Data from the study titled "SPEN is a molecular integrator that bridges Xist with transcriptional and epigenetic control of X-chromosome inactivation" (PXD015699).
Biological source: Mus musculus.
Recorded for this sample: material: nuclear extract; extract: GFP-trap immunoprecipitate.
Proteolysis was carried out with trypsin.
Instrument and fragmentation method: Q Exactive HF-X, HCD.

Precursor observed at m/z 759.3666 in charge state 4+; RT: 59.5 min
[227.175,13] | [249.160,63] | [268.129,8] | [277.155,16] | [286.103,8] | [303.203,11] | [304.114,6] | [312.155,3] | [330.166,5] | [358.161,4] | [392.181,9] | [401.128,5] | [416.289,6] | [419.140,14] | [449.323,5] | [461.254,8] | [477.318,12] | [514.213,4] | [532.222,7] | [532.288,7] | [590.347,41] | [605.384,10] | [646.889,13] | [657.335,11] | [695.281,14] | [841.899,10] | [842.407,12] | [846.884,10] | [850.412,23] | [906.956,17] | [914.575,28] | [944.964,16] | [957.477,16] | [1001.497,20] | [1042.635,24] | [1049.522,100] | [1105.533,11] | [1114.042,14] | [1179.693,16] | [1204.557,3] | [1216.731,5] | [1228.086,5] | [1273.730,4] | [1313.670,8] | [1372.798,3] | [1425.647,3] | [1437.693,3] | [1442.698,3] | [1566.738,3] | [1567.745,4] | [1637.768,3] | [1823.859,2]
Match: YIDSTDLEPSTLQEEPVRYHEAWQK
Match probability: 99%
Chemical formula: C135H200N34O46 | Theoretical neutral mass: 3033.4356 Da | Mass error: +0.6 ppm | Explained intensity: 58% | Cleavages seen: 12 of 24 | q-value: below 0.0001 | Protein match: CTP synthase 1 (Ctps1, P70698) | Measured neutral mass: 3033.437 Da | Stretches of unproven order: Y1-I2, S4-T5, P9-S10, Q13-E15, P16-E21, W23-K25
Fragment annotation: a2+ at 249.160, b2+ at 277.155, DST-H2O internal at 286.103, DST internal at 304.114, TDL-H2O internal at 312.155, TDL internal at 330.166, DLE internal at 358.161, b3+ at 392.181, DSTD internal at 419.140, y3+ at 461.254, y4+ at 532.288, y10++ at 657.335, b6+ at 695.281, y13-NH3++ at 841.899, y13-NH3++ isotope at 842.407, y13++ at 850.412, y14++ at 906.956, y15++ at 957.477, y17++ at 1049.522, y18-NH3++ at 1105.533, y18++ at 1114.042, y20++ at 1228.086, y10+ at 1313.670